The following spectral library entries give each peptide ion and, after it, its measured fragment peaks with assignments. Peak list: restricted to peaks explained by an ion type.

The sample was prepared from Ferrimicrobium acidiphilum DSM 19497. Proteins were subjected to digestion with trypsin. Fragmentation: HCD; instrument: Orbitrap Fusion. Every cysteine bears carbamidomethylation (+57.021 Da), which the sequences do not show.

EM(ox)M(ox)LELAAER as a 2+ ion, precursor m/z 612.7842
175.120 0.10 "y1"
304.162 0.12 "y2"
375.200 0.29 "y3"
406.111 0.91 "b3-H2O"
446.237 0.51 "y4"
519.194 0.10 "b4-H2O"
559.322 0.81 "y5"
580.787 0.15 "precursor-CH4SO++"
670.354 0.15 "y6-H2O"
688.365 1.00 "y6"
801.452 0.55 "y7"
884.481 0.22 "y8-CH4SO"
948.482 0.32 "y8"
Probability correct: 99%

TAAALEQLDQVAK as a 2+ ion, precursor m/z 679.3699
145.097 0.21 "a2"
173.092 0.43 "b2"
218.150 0.15 "y2"
244.130 0.59 "b3"
315.167 0.34 "b4"
428.251 0.16 "b5"
560.305 0.19 "y5"
673.389 0.26 "y6"
784.417 0.18 "y7-NH3"
801.450 0.42 "y7"
930.492 1.00 "y8"
1043.576 0.83 "y9"
1114.615 0.45 "y10"
1185.649 0.36 "y11"
Probability correct: 99%